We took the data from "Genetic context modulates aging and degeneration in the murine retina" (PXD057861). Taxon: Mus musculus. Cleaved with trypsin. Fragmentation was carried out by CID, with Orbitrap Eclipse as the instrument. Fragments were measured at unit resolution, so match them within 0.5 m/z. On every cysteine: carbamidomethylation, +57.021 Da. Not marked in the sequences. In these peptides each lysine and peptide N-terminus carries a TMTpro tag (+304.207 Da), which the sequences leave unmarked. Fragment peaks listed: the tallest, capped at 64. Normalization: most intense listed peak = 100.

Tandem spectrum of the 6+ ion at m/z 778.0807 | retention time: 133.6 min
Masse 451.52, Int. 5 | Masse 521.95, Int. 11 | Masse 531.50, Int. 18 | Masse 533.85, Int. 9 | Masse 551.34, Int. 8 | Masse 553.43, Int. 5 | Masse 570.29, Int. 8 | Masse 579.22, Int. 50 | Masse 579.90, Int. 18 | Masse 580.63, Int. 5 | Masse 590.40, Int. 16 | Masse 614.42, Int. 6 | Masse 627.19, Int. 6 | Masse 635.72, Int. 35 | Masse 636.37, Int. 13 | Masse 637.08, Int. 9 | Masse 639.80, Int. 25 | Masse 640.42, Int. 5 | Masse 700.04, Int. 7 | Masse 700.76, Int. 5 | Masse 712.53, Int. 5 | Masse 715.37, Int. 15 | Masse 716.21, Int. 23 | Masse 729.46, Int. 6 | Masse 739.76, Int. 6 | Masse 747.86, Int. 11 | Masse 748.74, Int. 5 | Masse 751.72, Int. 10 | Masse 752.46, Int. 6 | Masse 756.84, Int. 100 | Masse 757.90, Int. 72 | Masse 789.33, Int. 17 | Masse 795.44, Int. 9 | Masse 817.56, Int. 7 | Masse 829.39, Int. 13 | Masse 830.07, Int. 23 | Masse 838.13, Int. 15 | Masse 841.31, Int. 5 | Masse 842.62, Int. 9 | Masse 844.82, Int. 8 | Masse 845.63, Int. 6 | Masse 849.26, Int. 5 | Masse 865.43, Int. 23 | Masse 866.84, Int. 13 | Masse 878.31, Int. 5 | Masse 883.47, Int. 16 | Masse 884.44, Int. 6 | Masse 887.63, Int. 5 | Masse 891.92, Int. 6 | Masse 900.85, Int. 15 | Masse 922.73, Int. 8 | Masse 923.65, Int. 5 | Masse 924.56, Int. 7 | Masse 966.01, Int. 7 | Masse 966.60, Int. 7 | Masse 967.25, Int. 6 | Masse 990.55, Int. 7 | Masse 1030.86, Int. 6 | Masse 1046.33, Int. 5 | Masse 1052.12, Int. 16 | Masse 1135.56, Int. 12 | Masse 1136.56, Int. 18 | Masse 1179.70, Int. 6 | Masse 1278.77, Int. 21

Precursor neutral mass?
It comes to 4662.441 Da, via (m/z − 1.00728) × 6.

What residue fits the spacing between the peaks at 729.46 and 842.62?
The gap amounts to 113.16; the matching residue is leucine or isoleucine (L/I) at residue mass 113.08.

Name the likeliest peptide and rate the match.
IIPTLEEGLQLPSPTATSQLPLESDAVECLNYQHYK (firm, 99%)

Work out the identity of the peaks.
y1: 451.52
y5^2: 521.95
b2: 531.50
y6^2 or b8^2: 579.22
y2: 614.42
y7^2 or b9^2: 635.72
y8^2: 715.37
b4: 729.46
b11^2: 756.84
y10^2: 829.39
y18^3: 838.13
b5: 842.62
y19^3: 866.84
y12^2: 922.73
y13^2: 966.01
y16^2: 1135.56